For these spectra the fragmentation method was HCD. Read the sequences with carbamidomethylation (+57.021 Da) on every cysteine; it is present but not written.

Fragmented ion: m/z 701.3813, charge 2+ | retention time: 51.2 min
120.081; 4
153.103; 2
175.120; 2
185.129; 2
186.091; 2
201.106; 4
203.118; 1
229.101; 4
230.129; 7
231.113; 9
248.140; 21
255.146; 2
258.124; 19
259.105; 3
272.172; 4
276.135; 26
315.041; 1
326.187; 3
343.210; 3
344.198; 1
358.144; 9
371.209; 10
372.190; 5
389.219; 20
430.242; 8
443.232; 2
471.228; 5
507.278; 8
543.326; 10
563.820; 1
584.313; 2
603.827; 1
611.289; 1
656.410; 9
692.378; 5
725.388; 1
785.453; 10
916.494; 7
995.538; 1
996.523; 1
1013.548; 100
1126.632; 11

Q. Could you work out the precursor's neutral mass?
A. With 1.00728 as the proton mass, (m/z − 1.00728) × 2 = 1400.748 Da.

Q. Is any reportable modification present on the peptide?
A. No modifications to list.

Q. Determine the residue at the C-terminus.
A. Arginine, R.

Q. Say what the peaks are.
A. 175.120 y1 +R, 272.172 y2 +P, 343.210 y3 +A, 430.242 y4 +S, 543.326 y5 +I, 656.410 y6 +I, 785.453 y7 +E, 916.494 y8 +M, 1013.548 y9 +P, 507.278 y9^2+, 1126.632 y10 +I, 563.820 y10^2+, 276.135 b2 +QF, 389.219 b3 +I, 255.146 y2-NH3, 326.187 y3-NH3, 995.538 y9-H2O, 996.523 y9-NH3, 258.124 b2-H2O, 371.209 b3-H2O, 372.190 b3-NH3, 248.140 a2, 692.378 precursor-H2O^2+, 201.106 internal PM-CO, 229.101 internal PM, 358.144 internal PME, 471.228 internal IPME, 584.313 internal PMEII, 120.081 F immonium

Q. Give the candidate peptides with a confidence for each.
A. QFIPMEIISAPR - near certain